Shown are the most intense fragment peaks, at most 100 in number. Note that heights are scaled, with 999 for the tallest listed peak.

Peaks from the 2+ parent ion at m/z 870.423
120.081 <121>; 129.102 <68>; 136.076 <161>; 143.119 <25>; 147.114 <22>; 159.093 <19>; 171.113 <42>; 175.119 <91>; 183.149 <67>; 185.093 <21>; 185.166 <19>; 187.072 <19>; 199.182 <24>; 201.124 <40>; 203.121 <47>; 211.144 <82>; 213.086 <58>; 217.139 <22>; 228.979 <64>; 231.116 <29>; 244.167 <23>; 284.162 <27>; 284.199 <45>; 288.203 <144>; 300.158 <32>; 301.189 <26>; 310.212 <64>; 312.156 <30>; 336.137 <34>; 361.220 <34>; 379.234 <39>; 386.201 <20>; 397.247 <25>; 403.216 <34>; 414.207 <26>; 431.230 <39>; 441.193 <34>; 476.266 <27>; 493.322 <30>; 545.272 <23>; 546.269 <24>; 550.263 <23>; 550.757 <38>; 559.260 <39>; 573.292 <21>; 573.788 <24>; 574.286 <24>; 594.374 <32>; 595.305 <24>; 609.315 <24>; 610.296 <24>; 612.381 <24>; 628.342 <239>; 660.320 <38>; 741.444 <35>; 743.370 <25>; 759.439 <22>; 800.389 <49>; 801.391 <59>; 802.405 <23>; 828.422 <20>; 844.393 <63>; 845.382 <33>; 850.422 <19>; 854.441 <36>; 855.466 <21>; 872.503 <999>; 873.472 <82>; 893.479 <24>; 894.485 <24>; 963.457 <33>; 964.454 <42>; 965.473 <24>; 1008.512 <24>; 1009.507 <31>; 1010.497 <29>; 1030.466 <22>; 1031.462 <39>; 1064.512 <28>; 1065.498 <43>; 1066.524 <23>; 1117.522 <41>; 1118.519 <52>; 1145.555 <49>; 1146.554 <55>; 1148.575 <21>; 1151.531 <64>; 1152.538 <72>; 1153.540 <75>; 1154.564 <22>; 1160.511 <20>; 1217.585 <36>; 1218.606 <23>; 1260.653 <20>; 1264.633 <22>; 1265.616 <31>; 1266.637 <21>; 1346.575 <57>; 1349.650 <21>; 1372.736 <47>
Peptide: TGAVM[+15.9949]ISTYGDPQDIR
Reliability: 0.90
Elemental formula: C73H118N20O27S | Cleavages seen: 9 of 15 | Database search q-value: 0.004 | Specificity: one end was not made by the enzyme
Fragment annotation: 628.342 y5, 136.076 Y immonium, 288.203 y2, 175.119 y1, 1153.540 y10 13C2, 1152.538 y10 13C, 1151.531 y10, 1146.554 b12-CH4SO 13C, 1145.555 b12-CH4SO, 800.389 y7, 963.457 y8, 1064.512 y9, 743.370 y6, 1264.633 y11, 386.201 y3-NH3

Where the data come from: The sample: organism: Metallosphaera javensis; material: whole cells; treatment: none (host monoculture). The proteins had been digested by trypsin. Peptides were fragmented with HCD and the spectra were recorded on Orbitrap Exploris 480.